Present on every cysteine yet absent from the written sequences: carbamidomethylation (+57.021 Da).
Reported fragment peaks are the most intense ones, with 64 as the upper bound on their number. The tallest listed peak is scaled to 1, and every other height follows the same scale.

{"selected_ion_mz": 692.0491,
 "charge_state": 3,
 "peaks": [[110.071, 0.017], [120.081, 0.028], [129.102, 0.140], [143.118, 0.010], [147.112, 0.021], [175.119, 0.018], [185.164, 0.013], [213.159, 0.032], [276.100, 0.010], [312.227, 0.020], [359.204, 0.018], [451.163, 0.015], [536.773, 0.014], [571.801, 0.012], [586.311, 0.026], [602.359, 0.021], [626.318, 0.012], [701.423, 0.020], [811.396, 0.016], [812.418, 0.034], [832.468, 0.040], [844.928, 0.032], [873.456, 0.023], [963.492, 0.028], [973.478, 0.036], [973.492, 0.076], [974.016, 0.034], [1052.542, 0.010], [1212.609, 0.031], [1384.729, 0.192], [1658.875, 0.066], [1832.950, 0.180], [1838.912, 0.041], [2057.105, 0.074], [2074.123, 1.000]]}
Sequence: KISSPTGSKDLQMVNISLR [high]
Formula: C88H156N26O29S; Monoisotopic mass: 2073.1252 Da; Precursor error: +0.1 ppm; Explained intensity: 59%; Backbone bonds with an ion: 7 of 18; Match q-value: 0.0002; Taxon: Homo sapiens
Labelled peaks: p (2074.123); y17 (1832.950); y15 (1658.875); y7 (832.468); y10-NH3++ (586.311); y16++ (873.456); y5 (602.359); y6 (701.423); y1 (175.119)

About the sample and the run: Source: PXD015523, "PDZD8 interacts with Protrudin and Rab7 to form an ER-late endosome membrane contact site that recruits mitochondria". The sample was sourced from Homo sapiens. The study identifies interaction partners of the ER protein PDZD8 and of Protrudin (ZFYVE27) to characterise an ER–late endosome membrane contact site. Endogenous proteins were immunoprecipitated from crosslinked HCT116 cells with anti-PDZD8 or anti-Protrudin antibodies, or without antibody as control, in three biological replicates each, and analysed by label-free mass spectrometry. Experimental condition: strain: HCT116; material: cells; treatment: DSP crosslinking; extract: immunoprecipitation, on-bead tryptic digest. Digestion enzyme: trypsin. MS used: Q Exactive Plus. Where isotope peaks gave a fragment's charge, it was converted to its singly charged m/z.